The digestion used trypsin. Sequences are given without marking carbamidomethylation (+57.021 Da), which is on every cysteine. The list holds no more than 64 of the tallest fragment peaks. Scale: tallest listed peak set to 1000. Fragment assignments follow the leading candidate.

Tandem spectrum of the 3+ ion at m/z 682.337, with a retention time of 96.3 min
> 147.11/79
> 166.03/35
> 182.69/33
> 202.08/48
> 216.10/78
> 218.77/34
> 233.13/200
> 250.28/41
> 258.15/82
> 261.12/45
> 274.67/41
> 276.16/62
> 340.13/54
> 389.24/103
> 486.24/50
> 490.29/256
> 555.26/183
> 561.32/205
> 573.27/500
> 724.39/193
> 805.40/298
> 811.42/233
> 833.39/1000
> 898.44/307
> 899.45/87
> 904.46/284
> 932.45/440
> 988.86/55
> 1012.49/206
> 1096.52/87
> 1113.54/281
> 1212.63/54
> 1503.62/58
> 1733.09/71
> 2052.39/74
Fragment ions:
147.11  y1
276.16  y2
389.24  y3
490.29  y4
561.32  y5
724.39  y6
811.42  y7
1012.49  y9
1113.54  y10
486.24  b4
573.27  b5
833.39  b7
932.45  b8
258.15  y2-H2O
1096.52  y10-NH3
555.26  b5-H2O
805.40  a7
904.46  a8
202.08  internal-NS
216.10  internal-SQ
233.13  internal-PY-CO
261.12  internal-PY
Peptide: RSQNSPYVTNSSYATLEK (prob. 0.99)
PTMs: none
Monoisotopic mass: 2043.9861 Da
Matched intensity: 84%
Bond coverage: 12 of 17
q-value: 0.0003
Source protein: Ribonuclease 3 (rnc, A0A1Q2PJ64)
Residues: 5-22
Species: Helicobacter pylori
Measured neutral mass: 2043.989 Da